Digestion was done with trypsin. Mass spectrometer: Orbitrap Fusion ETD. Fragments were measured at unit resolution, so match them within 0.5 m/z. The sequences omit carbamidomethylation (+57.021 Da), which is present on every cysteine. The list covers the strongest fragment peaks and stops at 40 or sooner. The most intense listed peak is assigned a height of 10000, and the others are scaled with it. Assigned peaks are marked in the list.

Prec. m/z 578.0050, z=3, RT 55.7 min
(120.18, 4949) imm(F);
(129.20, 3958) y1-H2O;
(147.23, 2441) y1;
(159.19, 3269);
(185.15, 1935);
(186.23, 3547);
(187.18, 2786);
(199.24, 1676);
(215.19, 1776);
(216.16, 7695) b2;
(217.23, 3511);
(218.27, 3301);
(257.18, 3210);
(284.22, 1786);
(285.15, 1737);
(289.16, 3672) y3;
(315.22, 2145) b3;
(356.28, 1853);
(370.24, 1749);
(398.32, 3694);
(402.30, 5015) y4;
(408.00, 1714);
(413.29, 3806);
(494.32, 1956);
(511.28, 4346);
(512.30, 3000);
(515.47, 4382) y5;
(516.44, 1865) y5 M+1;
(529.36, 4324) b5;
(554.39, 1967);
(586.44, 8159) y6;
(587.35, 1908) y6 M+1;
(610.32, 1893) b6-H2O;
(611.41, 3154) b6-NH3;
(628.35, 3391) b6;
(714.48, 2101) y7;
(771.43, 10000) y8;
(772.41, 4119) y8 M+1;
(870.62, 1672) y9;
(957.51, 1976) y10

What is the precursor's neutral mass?
M = (m/z − 1.00728) × 3 = 1730.993 Da.

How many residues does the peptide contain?
17 residues in total.

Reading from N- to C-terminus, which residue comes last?
Lysine (K).

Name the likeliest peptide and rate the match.
TNVTLVFSVGQAILAAK
Match probability: 99%

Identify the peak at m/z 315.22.
Identity of m/z 315.22: b3 - the first 3 residues (TNV), charge 1+.

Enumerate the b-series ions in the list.
b2, b3, b5 and b6.

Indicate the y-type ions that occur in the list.
y1, y3, y4, y5, y6, y7, y8, y9 and y10.

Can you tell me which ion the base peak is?
That's y8 at m/z 771.43, in other words the last 8 residues (GQAILAAK), charge 1+.